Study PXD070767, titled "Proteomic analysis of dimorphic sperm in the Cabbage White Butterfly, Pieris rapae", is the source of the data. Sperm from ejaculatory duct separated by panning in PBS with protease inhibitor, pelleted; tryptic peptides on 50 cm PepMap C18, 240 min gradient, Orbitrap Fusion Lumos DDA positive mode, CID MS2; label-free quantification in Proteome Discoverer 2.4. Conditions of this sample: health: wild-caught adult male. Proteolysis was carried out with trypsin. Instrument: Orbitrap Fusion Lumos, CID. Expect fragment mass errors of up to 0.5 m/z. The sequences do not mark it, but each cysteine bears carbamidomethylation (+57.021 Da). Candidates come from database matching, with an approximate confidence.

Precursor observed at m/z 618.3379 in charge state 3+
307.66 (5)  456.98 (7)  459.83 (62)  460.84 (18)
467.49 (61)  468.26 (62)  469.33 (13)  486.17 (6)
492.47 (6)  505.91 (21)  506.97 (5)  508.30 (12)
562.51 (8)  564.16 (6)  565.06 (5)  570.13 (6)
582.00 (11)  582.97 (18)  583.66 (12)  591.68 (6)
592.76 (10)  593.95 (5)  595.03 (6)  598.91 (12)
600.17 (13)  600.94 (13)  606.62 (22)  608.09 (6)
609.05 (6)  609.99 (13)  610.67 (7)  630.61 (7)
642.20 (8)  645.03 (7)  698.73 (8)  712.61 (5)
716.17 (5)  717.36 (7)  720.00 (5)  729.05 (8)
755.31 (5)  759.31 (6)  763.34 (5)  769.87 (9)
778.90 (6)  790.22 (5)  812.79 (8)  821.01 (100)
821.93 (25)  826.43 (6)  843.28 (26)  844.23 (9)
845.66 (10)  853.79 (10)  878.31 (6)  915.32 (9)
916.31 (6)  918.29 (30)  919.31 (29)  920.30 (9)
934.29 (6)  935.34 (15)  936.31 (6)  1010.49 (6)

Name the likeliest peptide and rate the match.
VIDELKQIANDPEIQK
Assignment confidence: confident
Competing matches: none

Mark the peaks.
* 763.34 = y13++
* 821.01 = y14++
* 843.28 = y7
* 844.23 = y7 13C
* 853.79 = b15++

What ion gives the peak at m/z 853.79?
The signal at m/z 853.79 is annotated b15++: the first 15 residues (VIDELKQIANDPEIQ), charge 2+.

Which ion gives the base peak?
At m/z 821.01: y14++, corresponding to the last 14 residues (DELKQIANDPEIQK), charge 2+.

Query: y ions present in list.
y7, y13 and y14.

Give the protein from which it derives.
Uncharacterized protein (PIBRA_LOCUS9489, A0A9P0TJ53, Pieris brassicae), residues 197 to 212.